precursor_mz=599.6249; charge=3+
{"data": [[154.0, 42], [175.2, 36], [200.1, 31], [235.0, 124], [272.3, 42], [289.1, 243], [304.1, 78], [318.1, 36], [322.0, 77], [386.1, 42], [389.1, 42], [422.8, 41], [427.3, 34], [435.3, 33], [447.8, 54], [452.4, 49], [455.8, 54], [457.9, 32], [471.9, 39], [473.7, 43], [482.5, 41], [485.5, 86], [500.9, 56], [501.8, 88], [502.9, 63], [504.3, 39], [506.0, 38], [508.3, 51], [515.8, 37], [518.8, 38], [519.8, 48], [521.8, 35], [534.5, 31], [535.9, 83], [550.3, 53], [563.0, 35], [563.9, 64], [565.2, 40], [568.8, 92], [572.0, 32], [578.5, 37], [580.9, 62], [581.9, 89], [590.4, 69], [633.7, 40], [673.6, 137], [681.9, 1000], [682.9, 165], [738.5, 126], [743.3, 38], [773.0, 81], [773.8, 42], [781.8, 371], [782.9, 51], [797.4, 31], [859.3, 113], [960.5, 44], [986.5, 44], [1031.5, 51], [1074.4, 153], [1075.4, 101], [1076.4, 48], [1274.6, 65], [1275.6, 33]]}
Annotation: 175.2 (y1), 289.1 (y2), 859.3 (y8), 508.3 (y9^2), 681.9 (y12^2), 738.5 (y13^2), 781.8 (y14^2), 235.0 (b2), 322.0 (b3), 435.3 (b4), 386.1 (y3-H2O), 673.6 (y12-NH3^2), 773.0 (y14-H2O^2), 304.1 (b3-H2O)
Best candidate: SM[+15.9949]SLPSYRPLTSGDNR
Match probability: 0.99
Other candidates: none
Modifications: oxidation on M2; Theoretical neutral mass: 1795.8523 Da; Bond coverage: 7 of 15; Order taken from the database: S1-M2, P5-Y7, P9-D14

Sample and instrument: Organisms in this study: Rattus norvegicus and Mus musculus. The study asks how insulin regulates microtubules and the plus-end tracking protein network, centred on CLASP2 and G2L1, in 3T3-L1 adipocytes. Targeted phosphoproteomics of immunoprecipitated proteins in insulin-treated versus untreated cells, and G2L1 interactome studies, were done by gel-based LC-MS. MS2 resolution: low (0.5 m/z tolerance).